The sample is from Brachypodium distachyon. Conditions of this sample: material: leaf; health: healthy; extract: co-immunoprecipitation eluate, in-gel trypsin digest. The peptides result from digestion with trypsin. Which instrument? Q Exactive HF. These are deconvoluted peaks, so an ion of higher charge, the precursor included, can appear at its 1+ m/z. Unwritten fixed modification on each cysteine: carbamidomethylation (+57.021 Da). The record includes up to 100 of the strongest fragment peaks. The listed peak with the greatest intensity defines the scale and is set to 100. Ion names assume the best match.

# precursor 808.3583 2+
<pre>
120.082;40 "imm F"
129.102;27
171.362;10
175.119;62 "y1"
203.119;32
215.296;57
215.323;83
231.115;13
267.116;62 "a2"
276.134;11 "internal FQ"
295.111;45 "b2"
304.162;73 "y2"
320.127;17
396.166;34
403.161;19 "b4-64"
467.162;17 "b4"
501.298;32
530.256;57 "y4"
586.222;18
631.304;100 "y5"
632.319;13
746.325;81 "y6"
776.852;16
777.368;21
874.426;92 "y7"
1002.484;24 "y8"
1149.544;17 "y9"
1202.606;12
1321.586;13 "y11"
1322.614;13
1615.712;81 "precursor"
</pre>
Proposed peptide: M[Oxidation]FGDFQKDTPEER
Assignment confidence: 99%
Precursor error: +2.2 ppm; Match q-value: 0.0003; Source protein: transketolase (LOC100837200, I1H1V5); Protein positions: 469-481; Precursor neutral mass: 1614.702 Da; Order not fixed by the main ion series: M1-F2, G3-D4, P10-E11